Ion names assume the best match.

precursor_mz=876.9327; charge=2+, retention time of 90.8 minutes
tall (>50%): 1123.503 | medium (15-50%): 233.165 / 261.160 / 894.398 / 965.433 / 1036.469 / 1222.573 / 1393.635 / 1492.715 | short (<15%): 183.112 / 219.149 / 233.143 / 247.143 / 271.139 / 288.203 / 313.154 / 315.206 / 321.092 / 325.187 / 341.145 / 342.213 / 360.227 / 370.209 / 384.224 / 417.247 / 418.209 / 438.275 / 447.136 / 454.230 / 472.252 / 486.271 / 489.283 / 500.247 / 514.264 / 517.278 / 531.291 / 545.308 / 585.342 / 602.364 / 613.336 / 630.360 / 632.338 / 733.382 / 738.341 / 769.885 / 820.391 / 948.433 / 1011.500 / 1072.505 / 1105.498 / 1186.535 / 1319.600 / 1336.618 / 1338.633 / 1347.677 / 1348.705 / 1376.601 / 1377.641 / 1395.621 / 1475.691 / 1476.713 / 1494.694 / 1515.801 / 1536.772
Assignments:
* 288.203 = y2
* 894.398 = y7
* 965.433 = y8
* 1036.469 = y9
* 1123.503 = y10
* 1222.573 = y11
* 1393.635 = y13
* 1492.715 = y14
* 820.391 = y15(2+)
* 261.160 = b2
* 360.227 = b3
* 417.247 = b4
* 531.291 = b5
* 630.360 = b6
* 1336.618 = b13
* 1105.498 = y10-H2O
* 1376.601 = y13-NH3
* 738.341 = y14-NH3(2+)
* 342.213 = b3-H2O
* 514.264 = b5-NH3
* 613.336 = b6-NH3
* 1319.600 = b13-NH3
* 233.165 = a2
* 602.364 = a6
* 219.149 = int(FV-CO)
* 247.143 = int(FV)
* 271.139 = int(VGN)
* 370.209 = int(VGNV)
* 418.209 = int(FVGN)
Assignment: IFVGNVSAAC[Carbamidomethyl]TSQ[Deamidated]ELR
Confidence: firm, 99%
PTMs: carbamidomethylation on C10 and deamidation on Q13 | Elemental formula: C74H121N21O26S | Precursor mass error: -0.2 ppm | Matched intensity: 80% | Protein's organism: Homo sapiens | Order taken from the database: C10-Q13, L15-R16

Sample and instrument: Organism of origin: Homo sapiens. Sample conditions: run type: fraction series; material: cell lysate tryptic digest; method: 2D SCX-RP UHPLC-MS/MS, long gradients; fraction: SCX 20 mM salt step. Digested with trypsin. Fragmentation by HCD.